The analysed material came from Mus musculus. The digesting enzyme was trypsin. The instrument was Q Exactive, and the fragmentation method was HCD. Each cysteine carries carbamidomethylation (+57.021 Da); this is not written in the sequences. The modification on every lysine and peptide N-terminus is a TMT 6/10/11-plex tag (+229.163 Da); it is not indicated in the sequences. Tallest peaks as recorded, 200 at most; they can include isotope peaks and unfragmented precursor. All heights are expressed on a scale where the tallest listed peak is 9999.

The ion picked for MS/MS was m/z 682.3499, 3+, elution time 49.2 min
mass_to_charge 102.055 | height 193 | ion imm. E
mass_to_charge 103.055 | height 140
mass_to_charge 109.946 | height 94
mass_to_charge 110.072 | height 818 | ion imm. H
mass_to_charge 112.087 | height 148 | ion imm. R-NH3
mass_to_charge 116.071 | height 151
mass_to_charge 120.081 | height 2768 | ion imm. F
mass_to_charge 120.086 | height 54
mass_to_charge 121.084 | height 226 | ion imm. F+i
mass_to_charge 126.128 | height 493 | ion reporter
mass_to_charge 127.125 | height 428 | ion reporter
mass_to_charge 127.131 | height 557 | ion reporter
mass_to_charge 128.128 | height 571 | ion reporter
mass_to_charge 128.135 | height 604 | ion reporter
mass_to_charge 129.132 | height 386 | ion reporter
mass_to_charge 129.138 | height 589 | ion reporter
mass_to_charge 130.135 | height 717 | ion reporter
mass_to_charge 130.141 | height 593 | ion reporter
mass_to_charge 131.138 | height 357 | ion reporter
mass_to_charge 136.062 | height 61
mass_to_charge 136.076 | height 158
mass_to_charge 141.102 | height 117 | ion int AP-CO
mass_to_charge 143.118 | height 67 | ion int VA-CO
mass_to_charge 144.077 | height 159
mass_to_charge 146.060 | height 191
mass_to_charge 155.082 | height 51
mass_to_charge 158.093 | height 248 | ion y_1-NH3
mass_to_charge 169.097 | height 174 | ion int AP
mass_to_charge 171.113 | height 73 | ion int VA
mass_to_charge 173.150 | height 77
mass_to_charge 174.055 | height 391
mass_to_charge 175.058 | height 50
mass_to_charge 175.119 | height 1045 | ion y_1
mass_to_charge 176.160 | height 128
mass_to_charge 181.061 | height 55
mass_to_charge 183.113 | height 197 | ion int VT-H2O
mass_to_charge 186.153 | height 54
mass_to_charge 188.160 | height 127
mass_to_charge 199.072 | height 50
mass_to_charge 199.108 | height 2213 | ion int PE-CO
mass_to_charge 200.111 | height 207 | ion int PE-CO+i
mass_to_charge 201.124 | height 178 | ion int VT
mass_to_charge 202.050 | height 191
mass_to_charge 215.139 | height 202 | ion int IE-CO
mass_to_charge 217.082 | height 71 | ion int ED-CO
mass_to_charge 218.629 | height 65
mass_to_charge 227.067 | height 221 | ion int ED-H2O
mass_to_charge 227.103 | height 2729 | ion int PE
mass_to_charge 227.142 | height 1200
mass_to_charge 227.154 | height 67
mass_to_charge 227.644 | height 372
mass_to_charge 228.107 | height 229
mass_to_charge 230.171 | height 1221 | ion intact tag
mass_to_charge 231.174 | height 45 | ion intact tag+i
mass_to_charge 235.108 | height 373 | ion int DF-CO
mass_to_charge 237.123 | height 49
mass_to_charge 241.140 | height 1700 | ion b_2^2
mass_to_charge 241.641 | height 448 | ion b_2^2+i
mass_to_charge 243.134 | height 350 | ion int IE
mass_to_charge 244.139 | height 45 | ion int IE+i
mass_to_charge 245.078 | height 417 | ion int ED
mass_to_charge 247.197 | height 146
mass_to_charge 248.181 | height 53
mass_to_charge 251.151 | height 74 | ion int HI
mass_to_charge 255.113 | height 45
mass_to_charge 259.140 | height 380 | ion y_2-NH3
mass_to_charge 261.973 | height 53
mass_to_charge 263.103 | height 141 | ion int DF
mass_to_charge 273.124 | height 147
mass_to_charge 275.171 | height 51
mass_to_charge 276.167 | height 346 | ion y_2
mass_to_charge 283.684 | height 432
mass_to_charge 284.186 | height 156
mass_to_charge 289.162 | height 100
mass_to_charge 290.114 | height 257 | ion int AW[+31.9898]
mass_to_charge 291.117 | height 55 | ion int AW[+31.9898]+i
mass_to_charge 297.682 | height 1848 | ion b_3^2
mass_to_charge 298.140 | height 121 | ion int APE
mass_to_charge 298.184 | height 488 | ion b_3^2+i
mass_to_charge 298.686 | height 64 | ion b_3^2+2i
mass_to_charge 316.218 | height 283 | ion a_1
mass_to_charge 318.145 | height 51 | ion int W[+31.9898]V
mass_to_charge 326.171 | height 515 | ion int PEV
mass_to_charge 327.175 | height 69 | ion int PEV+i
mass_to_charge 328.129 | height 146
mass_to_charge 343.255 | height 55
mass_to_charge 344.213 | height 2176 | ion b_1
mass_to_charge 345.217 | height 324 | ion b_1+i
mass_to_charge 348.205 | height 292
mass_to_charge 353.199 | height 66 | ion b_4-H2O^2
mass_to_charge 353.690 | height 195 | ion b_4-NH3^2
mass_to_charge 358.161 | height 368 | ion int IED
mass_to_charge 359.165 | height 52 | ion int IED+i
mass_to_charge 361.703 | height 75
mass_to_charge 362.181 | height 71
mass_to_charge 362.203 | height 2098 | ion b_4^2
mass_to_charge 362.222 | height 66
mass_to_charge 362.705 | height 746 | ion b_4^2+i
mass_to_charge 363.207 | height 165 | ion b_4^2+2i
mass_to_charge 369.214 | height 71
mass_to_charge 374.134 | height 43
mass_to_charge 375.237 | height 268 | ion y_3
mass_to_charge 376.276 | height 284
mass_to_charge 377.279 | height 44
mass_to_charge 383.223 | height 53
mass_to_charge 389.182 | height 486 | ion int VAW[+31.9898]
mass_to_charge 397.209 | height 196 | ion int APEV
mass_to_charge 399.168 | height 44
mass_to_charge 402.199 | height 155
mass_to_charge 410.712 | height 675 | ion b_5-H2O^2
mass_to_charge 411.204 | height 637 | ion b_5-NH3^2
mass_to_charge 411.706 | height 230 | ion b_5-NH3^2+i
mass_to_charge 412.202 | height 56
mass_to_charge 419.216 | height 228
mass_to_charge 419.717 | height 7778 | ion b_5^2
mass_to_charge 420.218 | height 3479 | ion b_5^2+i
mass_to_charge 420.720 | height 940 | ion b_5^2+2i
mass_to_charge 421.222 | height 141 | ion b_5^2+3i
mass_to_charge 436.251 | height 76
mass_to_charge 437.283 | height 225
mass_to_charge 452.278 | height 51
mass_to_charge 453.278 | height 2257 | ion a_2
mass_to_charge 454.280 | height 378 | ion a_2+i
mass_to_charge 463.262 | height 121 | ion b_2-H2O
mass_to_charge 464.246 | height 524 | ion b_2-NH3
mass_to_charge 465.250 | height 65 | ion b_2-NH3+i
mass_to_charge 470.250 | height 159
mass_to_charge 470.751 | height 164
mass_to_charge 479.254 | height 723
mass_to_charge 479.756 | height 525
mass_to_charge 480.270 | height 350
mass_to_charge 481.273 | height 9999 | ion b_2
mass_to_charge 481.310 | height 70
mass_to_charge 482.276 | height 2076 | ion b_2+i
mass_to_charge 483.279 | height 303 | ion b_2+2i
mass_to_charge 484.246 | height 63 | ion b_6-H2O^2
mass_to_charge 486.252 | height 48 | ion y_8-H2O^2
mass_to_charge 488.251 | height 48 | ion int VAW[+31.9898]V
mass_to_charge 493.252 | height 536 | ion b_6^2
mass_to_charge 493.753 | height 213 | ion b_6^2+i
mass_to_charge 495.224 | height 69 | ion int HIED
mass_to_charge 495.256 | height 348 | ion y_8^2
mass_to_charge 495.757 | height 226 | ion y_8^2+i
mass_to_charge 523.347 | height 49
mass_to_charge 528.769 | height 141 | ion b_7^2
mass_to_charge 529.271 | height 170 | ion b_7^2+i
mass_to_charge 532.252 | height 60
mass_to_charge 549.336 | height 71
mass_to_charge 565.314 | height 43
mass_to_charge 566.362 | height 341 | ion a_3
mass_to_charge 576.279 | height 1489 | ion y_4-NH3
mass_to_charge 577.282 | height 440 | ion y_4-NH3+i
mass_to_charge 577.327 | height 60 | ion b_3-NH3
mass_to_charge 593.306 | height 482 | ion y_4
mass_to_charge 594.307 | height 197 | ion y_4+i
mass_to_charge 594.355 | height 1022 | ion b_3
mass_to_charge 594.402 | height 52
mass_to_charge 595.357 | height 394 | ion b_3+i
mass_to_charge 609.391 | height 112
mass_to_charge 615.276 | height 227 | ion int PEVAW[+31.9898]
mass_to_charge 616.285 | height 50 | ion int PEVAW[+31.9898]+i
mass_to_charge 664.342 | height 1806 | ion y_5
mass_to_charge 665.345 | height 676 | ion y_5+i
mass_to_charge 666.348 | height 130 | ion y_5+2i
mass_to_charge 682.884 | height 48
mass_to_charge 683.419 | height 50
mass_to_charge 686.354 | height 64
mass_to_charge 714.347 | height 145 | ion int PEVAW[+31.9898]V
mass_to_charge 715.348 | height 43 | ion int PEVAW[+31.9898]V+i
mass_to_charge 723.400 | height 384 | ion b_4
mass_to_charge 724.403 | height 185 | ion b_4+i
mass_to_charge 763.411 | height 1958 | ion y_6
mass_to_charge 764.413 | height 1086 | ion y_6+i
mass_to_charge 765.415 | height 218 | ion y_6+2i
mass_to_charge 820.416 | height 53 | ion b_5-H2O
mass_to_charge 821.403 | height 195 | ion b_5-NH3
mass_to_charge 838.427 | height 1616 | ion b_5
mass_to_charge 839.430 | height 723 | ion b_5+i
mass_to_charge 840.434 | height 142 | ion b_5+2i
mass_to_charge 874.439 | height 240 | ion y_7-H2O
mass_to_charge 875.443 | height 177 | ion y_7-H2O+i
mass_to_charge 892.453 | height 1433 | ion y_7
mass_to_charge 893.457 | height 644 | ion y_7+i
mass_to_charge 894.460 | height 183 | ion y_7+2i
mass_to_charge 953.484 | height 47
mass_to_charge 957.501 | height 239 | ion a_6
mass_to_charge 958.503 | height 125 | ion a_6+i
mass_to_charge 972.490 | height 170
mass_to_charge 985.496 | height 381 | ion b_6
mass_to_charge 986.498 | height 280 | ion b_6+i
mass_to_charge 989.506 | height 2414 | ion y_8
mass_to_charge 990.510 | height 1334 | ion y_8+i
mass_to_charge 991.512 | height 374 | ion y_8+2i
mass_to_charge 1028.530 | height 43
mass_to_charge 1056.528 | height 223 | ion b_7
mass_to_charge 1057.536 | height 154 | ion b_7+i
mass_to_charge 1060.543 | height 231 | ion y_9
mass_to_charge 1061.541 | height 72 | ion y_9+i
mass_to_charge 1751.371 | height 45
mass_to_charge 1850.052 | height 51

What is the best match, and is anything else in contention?
  NHIEDFAPEVAW[+31.9898]VTR - 90%

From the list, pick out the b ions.
b1, b2, b3, b4, b5, b6 and b7.

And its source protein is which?
Bifunctional glutamate/proline--tRNA ligase (Eprs1, Q8CGC7), residues 1092 to 1106.

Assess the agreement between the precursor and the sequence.
A theoretical m/z of 682.3478 puts the error at +3.0 ppm.

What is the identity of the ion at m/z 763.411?
The m/z 763.411 peak is y_6, meaning the last 6 residues (VAWVTR), charge 1+.